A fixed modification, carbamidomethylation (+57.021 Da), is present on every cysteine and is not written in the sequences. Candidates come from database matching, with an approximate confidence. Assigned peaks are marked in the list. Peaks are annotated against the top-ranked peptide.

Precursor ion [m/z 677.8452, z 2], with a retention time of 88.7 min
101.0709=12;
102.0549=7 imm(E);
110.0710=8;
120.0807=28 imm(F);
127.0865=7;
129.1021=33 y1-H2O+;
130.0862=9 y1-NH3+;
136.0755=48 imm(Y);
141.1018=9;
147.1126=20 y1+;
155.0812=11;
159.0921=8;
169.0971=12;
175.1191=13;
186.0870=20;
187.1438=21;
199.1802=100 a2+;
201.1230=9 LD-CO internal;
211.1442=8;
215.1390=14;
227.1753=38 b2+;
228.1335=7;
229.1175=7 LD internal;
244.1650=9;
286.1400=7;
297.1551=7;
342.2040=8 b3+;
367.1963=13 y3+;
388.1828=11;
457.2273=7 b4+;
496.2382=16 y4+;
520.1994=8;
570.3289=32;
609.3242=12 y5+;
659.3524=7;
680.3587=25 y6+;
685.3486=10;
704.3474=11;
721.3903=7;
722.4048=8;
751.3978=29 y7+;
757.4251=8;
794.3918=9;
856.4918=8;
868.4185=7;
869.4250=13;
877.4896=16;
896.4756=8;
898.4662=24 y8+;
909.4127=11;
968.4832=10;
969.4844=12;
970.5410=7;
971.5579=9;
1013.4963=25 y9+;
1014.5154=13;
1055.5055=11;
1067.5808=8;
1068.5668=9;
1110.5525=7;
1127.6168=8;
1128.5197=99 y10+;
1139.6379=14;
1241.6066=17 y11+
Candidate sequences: {"LLDDFAAIEGYK": "confident"}
Modified residues: none
Share of listed intensity explained: 56%
Bond coverage: 10 of 11
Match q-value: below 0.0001
Source protein: Acetylglutamate kinase (argB, A0A6N2X1T2)
Species: Bacteroides intestinalis
Measured neutral mass: 1353.676 Da

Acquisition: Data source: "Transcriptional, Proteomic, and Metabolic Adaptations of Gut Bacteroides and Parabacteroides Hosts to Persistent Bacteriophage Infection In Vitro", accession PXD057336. Enzyme: trypsin. Fragmentation was carried out by HCD, with Orbitrap Exploris 480 as the instrument.